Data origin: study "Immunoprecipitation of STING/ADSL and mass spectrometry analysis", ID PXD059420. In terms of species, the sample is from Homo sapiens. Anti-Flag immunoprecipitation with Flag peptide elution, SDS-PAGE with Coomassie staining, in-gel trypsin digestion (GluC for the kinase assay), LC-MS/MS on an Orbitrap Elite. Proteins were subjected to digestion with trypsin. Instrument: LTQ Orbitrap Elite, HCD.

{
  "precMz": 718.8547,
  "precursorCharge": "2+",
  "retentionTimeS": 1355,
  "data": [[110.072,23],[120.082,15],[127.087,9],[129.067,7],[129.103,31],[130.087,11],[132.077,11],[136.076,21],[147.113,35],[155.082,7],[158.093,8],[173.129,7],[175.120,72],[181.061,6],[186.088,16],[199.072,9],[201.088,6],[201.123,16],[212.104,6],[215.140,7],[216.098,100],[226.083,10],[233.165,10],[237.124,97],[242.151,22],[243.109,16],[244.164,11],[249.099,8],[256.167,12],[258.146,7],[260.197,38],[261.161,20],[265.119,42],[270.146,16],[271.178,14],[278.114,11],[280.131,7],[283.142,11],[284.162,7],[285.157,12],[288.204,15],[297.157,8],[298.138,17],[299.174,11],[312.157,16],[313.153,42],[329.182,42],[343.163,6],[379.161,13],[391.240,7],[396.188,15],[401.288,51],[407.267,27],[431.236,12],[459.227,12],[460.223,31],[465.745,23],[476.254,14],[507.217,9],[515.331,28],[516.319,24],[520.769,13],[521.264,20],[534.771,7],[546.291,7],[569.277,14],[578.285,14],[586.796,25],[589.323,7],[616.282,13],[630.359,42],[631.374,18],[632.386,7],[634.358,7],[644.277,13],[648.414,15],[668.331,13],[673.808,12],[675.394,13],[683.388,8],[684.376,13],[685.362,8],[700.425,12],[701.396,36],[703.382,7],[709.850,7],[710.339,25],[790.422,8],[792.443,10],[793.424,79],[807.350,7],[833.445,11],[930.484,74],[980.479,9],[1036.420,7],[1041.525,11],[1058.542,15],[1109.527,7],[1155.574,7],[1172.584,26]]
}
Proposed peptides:
1. TYNQHYNN[+0.9840]LLR (confidence 80%)
2. TYNQHYN[+0.9840]NLLR (confidence 20%)
Protein: Stimulator of interferon genes protein (STING1, Q86WV6)
Peaks accounted for, taking the likeliest candidate:
237.12  a2
793.42  y6
930.48  y7
175.12  y1
401.29  y3
630.36  y5
265.12  b2
1172.58  y9
586.80  y9(2+)
710.34  precursor-17(2+)
516.32  y4
110.07  H immonium
465.75  y7(2+)
136.08  Y immonium
521.26  y8-17(2+)
243.11  NQ internal
1058.54  y8
288.20  y2
578.29  y9-17(2+)
271.18  y2-17
379.16  b3
616.28  a5
644.28  b5
668.33  y10(2+)
278.11  YN internal
1041.53  y8-17
507.22  b4
158.09  y1-17
807.35  b6
709.85  precursor-18(2+)
1036.42  b8
343.16  NN[+0.9840]L internal